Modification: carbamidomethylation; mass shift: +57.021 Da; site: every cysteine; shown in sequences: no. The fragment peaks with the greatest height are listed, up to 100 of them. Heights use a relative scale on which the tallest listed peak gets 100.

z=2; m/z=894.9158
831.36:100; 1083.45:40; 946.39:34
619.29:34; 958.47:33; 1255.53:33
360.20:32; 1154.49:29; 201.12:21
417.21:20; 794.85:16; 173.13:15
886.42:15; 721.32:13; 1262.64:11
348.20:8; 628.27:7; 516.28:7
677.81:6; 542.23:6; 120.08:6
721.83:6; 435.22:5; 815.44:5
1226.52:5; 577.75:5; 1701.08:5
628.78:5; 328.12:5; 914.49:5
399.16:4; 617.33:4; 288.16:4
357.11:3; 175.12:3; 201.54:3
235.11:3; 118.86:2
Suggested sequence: SIFSVTAHDPDSGDNAR
Estimated confidence: firm, 99%
PTMs: none
Calculated monoisotopic mass: 1787.8075 Da
Precursor mass error: +5.4 ppm
Source protein: Protocadherin gamma-A5 (PCDHGA5, Q9Y5G8)
Protein positions: 470-486
Measured neutral mass: 1787.817 Da
Residues whose order the peaks leave open: S1-I2, P10-D11, S12-D14, N15-A16
Identified fragments:
175.12 → y1+
360.20 → y3+
619.29 → y6+
831.36 → y8+
946.39 → y9+
1083.45 → y10+
542.23 → y10++
1154.49 → y11+
577.75 → y11++
1255.53 → y12+
628.27 → y12++
677.81 → y13++
721.32 → y14++
794.85 → y15++
201.12 → b2+
348.20 → b3+
435.22 → b4+
958.47 → b9+
417.21 → b4-H2O+
516.28 → b5-H2O+
617.33 → b6-H2O+
173.13 → a2+
235.11 → int(FS)
288.16 → int(SVT)
328.12 → int(DPD)
120.08 → imm F

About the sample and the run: The biological source of the sample is Homo sapiens. Acquired with HCD fragmentation.